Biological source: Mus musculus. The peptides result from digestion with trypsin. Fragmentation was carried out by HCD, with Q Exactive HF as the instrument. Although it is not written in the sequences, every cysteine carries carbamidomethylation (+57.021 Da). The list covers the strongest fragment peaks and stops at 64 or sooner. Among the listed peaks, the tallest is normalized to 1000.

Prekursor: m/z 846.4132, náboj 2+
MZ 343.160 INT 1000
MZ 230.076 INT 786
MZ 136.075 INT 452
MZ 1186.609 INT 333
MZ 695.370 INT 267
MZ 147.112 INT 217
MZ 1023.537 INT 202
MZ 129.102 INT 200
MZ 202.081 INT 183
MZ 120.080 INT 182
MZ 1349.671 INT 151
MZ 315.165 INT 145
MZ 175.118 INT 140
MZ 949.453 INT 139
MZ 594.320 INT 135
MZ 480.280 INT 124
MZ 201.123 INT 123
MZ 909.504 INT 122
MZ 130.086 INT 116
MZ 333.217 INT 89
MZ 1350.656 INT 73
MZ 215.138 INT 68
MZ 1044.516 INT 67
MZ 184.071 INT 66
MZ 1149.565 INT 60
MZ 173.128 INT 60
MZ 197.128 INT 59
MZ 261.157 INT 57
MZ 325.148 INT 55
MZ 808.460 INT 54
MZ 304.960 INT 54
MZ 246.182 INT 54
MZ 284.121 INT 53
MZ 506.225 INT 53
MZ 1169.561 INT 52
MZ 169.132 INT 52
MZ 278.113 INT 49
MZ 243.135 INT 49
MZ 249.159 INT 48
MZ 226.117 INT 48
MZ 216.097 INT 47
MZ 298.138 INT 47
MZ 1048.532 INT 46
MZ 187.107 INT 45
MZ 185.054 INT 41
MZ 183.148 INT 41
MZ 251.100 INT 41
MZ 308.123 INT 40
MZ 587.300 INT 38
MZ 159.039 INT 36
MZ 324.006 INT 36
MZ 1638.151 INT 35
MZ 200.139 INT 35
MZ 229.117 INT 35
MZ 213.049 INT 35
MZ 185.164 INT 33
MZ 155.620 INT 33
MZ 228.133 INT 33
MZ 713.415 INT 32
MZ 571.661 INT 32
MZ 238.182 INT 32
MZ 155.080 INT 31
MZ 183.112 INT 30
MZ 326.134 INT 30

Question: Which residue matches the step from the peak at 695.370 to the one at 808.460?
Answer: That is a gap of 113.090, so it matches leucine or isoleucine (L/I) (residue mass 113.084).

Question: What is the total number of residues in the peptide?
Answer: Its length is 14 residues.

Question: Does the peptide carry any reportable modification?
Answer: No modifications to list.

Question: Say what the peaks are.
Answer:
y1: 147.112
y2: 246.182
y3: 333.217
y4: 480.280
y5: 594.320
y6: 695.370
y7: 808.460
y8: 909.504
y9: 1023.537
y10: 1186.609
y11: 1349.671
b2: 230.076
b3: 343.160
b4: 506.225
y1-H2O: 129.102
y1-NH3: 130.086
y10-NH3: 1169.561
b2-NH3: 213.049
b3-H2O: 325.148
b3-NH3: 326.134
a2: 202.081
a3: 315.165
internal SV: 187.107
internal TI-H2O: 197.128
internal DL-CO: 201.123
internal TI: 215.138
internal NT: 216.097
internal DL: 229.117
internal YN: 278.113
imm. F: 120.080
imm. Y: 136.075

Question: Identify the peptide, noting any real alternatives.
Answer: NDLYYNTITNFSVK
Posterior probability: 99%